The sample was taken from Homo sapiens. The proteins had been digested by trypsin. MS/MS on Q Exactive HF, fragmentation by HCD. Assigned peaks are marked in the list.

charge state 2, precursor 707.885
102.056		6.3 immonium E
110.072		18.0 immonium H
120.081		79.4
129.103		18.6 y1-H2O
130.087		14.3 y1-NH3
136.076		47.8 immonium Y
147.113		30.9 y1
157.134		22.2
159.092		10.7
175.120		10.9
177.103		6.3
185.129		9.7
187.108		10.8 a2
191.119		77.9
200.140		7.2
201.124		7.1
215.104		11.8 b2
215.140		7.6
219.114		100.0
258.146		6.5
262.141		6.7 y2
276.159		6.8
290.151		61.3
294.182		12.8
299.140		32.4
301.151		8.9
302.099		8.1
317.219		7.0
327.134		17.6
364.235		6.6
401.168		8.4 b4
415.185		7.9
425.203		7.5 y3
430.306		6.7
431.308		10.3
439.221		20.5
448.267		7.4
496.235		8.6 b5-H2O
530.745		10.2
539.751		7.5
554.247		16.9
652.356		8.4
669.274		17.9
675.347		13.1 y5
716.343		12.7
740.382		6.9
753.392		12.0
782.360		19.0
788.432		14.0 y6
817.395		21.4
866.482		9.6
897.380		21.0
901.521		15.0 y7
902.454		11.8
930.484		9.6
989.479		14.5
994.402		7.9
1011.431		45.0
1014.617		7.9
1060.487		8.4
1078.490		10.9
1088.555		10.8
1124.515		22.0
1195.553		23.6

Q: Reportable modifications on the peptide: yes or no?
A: The answer is no.

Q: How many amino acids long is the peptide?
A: The peptide is 12 residues long.

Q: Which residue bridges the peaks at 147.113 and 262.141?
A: The gap equals 115.028 and corresponds to aspartate (D), which has a residue mass of 115.027.

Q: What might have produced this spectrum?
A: VDGEIILHLYDK
Reliability: 99%
Close rivals: nothing close
Probably mixed in: AFALNDLDDYEK, charge 2, m/z 707.33; its peaks: b2 219.114, b3 290.151, y3 439.221, y4 554.247, y5 669.274, y6 782.360, y7 897.380, y8 1011.431, y9 1124.515, y10 1195.553